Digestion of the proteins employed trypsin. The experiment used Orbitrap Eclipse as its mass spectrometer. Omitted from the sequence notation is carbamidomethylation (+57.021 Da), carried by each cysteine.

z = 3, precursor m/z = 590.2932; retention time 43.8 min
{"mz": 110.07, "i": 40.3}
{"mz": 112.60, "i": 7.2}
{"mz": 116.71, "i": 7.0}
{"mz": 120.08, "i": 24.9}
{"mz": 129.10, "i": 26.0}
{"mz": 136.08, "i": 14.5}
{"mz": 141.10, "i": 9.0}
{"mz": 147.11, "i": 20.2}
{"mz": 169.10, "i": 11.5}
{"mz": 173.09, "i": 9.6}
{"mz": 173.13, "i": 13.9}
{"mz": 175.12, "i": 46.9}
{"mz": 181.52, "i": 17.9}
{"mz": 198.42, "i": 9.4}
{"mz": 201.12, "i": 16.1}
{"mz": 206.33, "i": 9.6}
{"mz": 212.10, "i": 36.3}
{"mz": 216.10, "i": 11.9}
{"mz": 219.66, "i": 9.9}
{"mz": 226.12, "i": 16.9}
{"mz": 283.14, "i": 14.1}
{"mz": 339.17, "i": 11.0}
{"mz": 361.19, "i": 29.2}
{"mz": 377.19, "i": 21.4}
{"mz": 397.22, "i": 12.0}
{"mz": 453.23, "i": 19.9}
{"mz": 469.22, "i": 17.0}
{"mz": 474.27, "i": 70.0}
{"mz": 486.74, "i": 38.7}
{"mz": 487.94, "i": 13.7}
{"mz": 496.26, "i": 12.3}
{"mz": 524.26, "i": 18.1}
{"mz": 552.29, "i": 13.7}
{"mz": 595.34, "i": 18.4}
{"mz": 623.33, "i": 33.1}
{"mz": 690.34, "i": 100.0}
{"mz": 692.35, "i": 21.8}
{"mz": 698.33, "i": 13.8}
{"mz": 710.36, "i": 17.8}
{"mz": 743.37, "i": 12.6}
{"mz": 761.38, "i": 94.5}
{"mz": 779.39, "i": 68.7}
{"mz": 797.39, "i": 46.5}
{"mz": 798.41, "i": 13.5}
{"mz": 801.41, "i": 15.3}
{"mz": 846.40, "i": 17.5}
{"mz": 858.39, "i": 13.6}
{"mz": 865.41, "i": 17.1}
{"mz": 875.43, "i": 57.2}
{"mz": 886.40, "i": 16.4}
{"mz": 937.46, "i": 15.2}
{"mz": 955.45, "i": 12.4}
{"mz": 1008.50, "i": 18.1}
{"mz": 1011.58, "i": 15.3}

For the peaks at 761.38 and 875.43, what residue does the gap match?
The distance between the peaks is 114.05, which fits the residue mass of asparagine (N), 114.04.

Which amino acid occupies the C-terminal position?
Arginine, i.e. R.

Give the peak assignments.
{"175.12": "y1 +R", "361.19": "y3 +AD", "474.27": "y4 +L", "690.34": "y6 +TD", "761.38": "y7 +A", "875.43": "y8 +N", "486.74": "y9^2 +P", "169.10": "b2 +AP", "377.19": "b4 +AH", "524.26": "b5 +F", "623.33": "b6 +V", "710.36": "b7 +S", "797.39": "b8 +S", "1008.50": "b10 +PN", "743.37": "y7-18", "858.39": "y8-17", "955.45": "y9-17", "692.35": "b7-18", "779.39": "b8-18", "141.10": "a2", "595.34": "a6", "173.09": "internal AT", "212.10": "internal PN", "283.14": "internal PNA", "453.23": "internal PAHF", "552.29": "internal PAHFV", "110.07": "H immonium", "120.08": "F immonium"}

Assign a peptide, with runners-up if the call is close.
APAHFVSSPNATDLADR
Chance of being right: 99%

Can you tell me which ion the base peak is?
The ion observed at m/z 690.34 is y6. It represents the last 6 residues (TDLADR), charge 1+.

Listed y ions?
y1, y3, y4, y6, y7, y8 and y9.

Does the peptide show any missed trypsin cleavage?
No missed cleavages.